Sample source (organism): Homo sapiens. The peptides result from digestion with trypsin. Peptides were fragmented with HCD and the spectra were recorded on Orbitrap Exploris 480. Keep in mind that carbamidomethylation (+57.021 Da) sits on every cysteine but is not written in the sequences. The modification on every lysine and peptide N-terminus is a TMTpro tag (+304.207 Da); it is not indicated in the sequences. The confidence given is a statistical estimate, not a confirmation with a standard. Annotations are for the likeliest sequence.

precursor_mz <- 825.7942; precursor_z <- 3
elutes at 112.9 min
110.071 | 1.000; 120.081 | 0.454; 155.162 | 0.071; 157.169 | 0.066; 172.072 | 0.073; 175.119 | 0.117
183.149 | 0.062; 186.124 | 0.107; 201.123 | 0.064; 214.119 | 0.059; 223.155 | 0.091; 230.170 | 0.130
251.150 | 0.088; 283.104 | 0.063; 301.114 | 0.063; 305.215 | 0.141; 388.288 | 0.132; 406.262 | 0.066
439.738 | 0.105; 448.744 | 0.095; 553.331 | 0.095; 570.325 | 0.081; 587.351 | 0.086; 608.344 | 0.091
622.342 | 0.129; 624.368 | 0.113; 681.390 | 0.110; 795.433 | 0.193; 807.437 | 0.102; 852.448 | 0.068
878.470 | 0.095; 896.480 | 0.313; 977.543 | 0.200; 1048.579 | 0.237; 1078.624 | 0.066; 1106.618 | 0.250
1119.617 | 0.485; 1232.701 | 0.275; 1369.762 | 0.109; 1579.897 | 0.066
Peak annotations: 175.12 y1, 587.35 y5, 807.44 y7, 977.54 y9, 1048.58 y10, 1119.62 y11, 1232.70 y12, 1369.76 y13, 1579.90 y15, 406.26 b1, 553.33 b2, 624.37 b3, 681.39 b4, 795.43 b5, 896.48 b6, 1106.62 b8, 622.34 b9^2, 186.12 y3-H2O^2, 570.33 y5-NH3, 608.34 y12-NH3^2, 878.47 b6-H2O, 1078.62 a8, 172.07 int. GN, 223.16 int. LH-CO, 251.15 int. LH, 110.07 H immonium, 120.08 F immonium, 305.22 cleaved tag
Likeliest peptide: TFAGNTPLHLAAGLGYPTLTR [secure]
PTMs: only the fixed ones | Theoretical neutral mass: 2474.3606 Da | Precursor mass error: +0.1 ppm | Backbone bonds with an ion: 14 of 20 | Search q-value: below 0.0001 | Protein: Nuclear factor NF-kappa-B p100 subunit (NFKB2, Q00653) | Precursor neutral mass: 2474.361 Da | Order taken from the database: P7-L8, G13-L14, G15-Y16, P17-T20